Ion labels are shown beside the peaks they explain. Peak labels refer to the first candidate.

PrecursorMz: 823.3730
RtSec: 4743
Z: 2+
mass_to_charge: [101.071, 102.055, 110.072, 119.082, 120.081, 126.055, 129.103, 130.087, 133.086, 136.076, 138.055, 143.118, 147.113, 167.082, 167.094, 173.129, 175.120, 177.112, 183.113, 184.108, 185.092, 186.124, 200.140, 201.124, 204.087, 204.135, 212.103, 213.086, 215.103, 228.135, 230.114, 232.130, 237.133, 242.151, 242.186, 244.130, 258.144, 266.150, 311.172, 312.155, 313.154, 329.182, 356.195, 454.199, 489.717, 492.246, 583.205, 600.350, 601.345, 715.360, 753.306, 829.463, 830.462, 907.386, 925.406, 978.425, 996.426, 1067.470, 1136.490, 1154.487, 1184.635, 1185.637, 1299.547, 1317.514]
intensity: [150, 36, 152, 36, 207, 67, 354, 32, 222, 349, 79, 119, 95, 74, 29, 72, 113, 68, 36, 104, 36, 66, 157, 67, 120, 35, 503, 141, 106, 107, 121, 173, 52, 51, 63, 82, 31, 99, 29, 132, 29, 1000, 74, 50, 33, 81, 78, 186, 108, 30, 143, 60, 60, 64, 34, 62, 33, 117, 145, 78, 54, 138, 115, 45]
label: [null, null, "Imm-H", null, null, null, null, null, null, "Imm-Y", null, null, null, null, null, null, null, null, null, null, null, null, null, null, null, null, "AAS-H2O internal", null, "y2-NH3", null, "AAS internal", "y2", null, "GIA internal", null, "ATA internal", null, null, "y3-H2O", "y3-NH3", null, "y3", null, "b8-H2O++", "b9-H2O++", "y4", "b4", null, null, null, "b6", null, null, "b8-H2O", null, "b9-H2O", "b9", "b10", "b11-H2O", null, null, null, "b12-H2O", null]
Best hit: (+57.02)-NNHC(+57.02)GIATAASYPNV (55%); else NNH(+57.02)C(+57.02)GIATAASYPNV (15%)
Positional isomers that this scan does not fully resolve.
Observed mass: 1644.731 Da

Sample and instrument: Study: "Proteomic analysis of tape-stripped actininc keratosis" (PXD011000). In terms of species, the sample is from Homo sapiens. Recorded for this sample: material: skin stratum corneum (tape strip); clinical group: actinic keratosis lesion. The protein sample was treated with trypsin for digestion. Fragmentation was carried out by HCD, with Q Exactive as the instrument.